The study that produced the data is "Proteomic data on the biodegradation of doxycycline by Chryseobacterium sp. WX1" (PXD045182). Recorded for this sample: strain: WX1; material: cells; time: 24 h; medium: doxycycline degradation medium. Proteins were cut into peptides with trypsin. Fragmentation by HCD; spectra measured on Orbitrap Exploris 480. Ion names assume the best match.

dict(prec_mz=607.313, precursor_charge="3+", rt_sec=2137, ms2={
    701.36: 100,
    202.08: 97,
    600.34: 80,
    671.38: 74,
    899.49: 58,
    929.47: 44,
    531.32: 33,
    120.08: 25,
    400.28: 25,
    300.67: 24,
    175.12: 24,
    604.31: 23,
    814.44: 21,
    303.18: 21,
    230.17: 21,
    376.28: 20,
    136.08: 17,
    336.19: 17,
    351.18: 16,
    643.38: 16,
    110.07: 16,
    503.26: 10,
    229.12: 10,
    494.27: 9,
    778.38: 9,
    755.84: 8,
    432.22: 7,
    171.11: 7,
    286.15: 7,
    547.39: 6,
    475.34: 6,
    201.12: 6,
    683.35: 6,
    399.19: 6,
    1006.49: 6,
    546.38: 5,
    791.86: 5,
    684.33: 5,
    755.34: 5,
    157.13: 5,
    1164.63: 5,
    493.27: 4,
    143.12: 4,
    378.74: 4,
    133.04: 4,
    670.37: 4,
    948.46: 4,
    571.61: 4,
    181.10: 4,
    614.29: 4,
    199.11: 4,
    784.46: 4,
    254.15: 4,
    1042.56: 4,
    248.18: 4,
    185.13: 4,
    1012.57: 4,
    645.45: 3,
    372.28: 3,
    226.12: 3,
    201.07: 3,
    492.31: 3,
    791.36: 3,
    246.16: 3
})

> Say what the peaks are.
175.12: y1 +R | 303.18: y2 +Q | 432.22: y3 +E | 503.26: y4 +A | 604.31: y5 +T | 701.36: y6 +P | 351.18: y6^2 | 814.44: y7 +L | 929.47: y8 +D | 1042.56: y9 +I | 400.28: b2 +[TMT6plex]-GL | 778.38: b5 +M[Oxidation]C[Carbamidomethyl]A | 1006.49: b7 +ID | 286.15: y2-NH3 | 683.35: y6-H2O | 684.33: y6-NH3 | 372.28: a2 | 399.19: internal PTAE | 133.04: imm. C(cam) | 230.17: whole tag

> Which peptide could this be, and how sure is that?
[TMT6plex]-GLM[Oxidation]C[Carbamidomethyl]AIDLPTAEQR (very strong, 99%)

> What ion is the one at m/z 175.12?
You are looking at y1 at m/z 175.12, which corresponds to the last residue (R), charge 1+.

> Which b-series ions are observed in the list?
b2, b5 and b7.

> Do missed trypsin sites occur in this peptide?
No.